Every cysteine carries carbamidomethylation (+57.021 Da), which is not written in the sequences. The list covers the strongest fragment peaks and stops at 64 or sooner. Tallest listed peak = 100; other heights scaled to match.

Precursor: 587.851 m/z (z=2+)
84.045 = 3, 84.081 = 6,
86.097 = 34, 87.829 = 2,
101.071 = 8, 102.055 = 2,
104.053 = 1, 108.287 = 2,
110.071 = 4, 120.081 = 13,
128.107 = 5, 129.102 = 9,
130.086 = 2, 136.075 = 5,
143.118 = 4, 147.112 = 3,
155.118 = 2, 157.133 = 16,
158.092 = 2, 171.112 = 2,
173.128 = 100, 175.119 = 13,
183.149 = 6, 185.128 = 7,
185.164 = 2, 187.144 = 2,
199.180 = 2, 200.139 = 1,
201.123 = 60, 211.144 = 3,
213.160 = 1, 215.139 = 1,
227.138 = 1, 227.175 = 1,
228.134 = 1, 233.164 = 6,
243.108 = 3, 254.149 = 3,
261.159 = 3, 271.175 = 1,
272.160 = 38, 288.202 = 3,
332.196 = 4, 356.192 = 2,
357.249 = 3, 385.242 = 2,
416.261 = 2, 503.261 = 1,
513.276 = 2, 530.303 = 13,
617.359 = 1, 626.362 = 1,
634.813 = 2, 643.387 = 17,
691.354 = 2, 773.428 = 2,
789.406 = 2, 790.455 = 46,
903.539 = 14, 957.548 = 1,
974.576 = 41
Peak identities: 175.119 y1, 288.202 y2, 416.261 y3, 530.303 y4, 643.387 y5, 790.455 y6, 903.539 y7, 974.576 y8, 201.123 b2, 272.160 b3, 385.242 b4, 158.092 y1-NH3, 271.175 y2-NH3, 513.276 y4-NH3, 626.362 y5-NH3, 773.428 y6-NH3, 957.548 y8-NH3, 254.149 b3-H2O, 173.128 a2, 357.249 a4, 143.118 internal-VA-CO, 157.133 internal-AI-CO, 171.112 internal-VA, 185.128 internal-AI, 200.139 internal-IN-CO, 228.134 internal-IN, 233.164 internal-IF-CO, 243.108 internal-NQ, 261.159 internal-IF, 332.196 internal-AIF, 356.192 internal-INQ, 503.261 internal-FINQ, 84.045 imm. Q-NH3, 86.097 imm. L/I, 101.071 imm. Q, 120.081 imm. F
Ranking:
1. TVAIFINQLR (99%)
Formula: C54H91N15O14 | Backbone bonds with an ion: 8 of 9 | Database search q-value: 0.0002 | Measured neutral mass: 1173.687 Da | Order taken from the database: T1-V2

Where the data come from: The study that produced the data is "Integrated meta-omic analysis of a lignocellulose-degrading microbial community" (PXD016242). Cleaved with trypsin. Mass spectrometer Q Exactive, fragmentation HCD.